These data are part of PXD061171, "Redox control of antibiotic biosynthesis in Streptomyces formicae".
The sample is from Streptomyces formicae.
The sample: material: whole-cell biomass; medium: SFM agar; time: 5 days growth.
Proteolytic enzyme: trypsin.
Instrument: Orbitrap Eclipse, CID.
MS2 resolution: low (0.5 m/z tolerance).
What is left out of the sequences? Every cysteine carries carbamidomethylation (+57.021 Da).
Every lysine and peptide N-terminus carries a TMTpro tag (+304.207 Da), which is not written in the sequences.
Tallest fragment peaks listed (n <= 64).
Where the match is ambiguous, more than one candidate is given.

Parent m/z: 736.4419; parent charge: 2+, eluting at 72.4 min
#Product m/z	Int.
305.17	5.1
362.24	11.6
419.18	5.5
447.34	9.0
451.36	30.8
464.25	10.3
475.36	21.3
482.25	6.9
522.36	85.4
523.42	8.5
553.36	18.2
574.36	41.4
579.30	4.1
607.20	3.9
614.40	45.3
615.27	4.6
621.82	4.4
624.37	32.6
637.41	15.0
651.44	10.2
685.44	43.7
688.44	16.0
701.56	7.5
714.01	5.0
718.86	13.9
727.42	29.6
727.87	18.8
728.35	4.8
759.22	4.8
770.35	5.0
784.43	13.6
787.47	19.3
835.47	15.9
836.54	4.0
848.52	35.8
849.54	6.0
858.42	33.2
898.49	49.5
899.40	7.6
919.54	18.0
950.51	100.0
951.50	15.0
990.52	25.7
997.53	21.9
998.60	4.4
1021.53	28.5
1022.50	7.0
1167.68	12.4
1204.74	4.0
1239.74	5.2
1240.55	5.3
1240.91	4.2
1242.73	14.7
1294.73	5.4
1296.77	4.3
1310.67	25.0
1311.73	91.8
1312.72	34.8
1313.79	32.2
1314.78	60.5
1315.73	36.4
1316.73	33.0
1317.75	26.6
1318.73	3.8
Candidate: GLVNFDAK (99%)
PTMs: only the fixed ones; Elemental formula: C55[13C]14H112N12[15N]4O18; Error: +0.1 ppm; Intensity explained: 40%; Bonds covered: 7 of 7; Source protein: Glutamate 5-kinase (proB, A0A291Q8B1); Precursor neutral mass: 1470.869 Da
Ions assigned:
mz,ion
950.51,b6
522.36,y2
898.49,y5
574.36,b3
451.36,y1
727.42,parent-H2O²⁺
1021.53,b7
997.53,y6
475.36,b2
688.44,b4
835.47,b5
637.41,y3
951.50,b6 iso1
784.43,y4
362.24,b1
447.34,a2
523.42,y2 iso1
899.40,y5 iso1
1022.50,b7 iso1
998.60,y6 iso1
836.54,b5 iso1